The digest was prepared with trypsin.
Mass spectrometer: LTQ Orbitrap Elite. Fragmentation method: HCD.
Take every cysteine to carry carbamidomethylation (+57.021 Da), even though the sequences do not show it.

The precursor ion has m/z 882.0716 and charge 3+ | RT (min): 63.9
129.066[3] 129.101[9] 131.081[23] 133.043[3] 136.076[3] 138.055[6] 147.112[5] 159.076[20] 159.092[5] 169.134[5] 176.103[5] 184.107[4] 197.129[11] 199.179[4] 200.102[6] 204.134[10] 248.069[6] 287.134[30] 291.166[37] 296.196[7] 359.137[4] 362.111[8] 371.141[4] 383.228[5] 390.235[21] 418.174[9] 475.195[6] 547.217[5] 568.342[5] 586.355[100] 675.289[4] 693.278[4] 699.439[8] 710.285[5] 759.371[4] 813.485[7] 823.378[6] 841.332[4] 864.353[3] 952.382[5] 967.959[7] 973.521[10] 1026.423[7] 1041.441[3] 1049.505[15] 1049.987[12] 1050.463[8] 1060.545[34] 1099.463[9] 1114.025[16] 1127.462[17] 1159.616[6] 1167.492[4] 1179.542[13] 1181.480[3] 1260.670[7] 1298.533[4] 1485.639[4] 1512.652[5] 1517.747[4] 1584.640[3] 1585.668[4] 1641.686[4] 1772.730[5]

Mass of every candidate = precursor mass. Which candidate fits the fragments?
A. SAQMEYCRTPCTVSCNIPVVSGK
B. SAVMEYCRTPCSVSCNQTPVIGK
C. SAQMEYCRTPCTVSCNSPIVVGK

A fits best.

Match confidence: firm
What each peak is: y(1) 147.112, y(2) 204.134, y(3) 291.166, y(4) 390.235, y(6) 586.355, y(7) 699.439, y(8) 813.485, y(9) 973.521, y(10) 1060.545, y(11) 1159.616, y(12) 1260.670, y(14) 1517.747, y(14)(2+) 759.371, y(17)(2+) 967.959, y(18)(2+) 1049.505, y(19)(2+) 1114.025, y(20)(2+) 1179.542, b(2) 159.076, b(3) 287.134, b(4) 418.174, b(5) 547.217, b(6) 710.285, b(8) 1026.423, b(9) 1127.462, b(13) 1584.640, y(1)-18 129.101, y(6)-18 568.342, a(2) 131.081, a(9) 1099.463, int PV-28 169.134, int PV 197.129, int AQ 200.102, int SC 248.069, int PVV 296.196, int TPC 359.137, int SCN 362.111, int PVVS 383.228, int SCNI 475.195, imm(C(cam)) 133.043, imm(Y) 136.076